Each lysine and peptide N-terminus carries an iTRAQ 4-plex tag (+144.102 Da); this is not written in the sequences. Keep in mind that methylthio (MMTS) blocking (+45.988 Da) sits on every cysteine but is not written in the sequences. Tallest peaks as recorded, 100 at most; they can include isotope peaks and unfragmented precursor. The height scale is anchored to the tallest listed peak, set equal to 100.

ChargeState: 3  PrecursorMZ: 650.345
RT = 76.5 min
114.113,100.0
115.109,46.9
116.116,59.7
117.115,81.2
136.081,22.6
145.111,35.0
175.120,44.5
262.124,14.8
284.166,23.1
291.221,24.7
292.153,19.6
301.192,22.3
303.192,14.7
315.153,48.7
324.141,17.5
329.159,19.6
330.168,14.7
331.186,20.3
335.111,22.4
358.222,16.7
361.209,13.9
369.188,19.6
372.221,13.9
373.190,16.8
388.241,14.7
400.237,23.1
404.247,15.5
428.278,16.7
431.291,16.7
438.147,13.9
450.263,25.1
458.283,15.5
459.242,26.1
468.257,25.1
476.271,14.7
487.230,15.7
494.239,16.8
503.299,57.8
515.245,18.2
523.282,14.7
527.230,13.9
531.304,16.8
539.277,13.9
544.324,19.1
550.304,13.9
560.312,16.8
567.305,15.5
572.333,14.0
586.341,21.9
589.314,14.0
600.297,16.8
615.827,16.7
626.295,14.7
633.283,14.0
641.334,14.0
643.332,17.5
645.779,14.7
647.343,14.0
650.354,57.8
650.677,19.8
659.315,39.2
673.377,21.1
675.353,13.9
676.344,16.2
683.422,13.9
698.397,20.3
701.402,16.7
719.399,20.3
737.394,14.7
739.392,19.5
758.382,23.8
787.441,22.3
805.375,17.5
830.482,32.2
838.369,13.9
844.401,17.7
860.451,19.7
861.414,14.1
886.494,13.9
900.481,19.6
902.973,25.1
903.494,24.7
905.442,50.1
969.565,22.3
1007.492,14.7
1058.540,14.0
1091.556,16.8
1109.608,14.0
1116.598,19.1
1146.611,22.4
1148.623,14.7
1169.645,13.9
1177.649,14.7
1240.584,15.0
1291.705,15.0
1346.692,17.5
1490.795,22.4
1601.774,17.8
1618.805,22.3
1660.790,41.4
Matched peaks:
mz,ion
175.120,y1 +R
503.299,y4 +QSL
905.442,y8
1177.649,y9 +K
589.314,y9++
1490.795,y12 +AEL
331.186,b1 +W
459.242,b2 +Q
659.315,b4 +AE
737.394,y12-NH3++
303.192,a1
650.354,parent+++
145.111,intact tag
114.113,reporter
115.109,reporter
116.116,reporter
117.115,reporter
Proposed sequence: WQAELKGETDQSLR
Assignment confidence: 0.99
Chemical formula: C79[13C]6H137N23[15N]2O27 | Theoretical neutral mass: 1948.0258 Da | Explained intensity: 31% | Bonds covered: 7 of 13 | Taxon: Acidithiobacillus ferrooxidans | Observed mass: 1948.013 Da

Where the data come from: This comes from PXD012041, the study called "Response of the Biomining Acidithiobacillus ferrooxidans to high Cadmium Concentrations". The sample material stems from Acidithiobacillus ferrooxidans ATCC 53993. Cells washed, sonicated; proteins precipitated, reduced (TCEP), alkylated (MMTS), trypsin-digested, iTRAQ 4-plex labelled (114 control, 115 adapted 100 mM CdSO4, 116 75 mM CdSO4 shock), pooled; nanoLC C18 250 min gradient, TripleTOF 5600 IDA. The digestion used trypsin. The instrument used was TripleTOF 5600.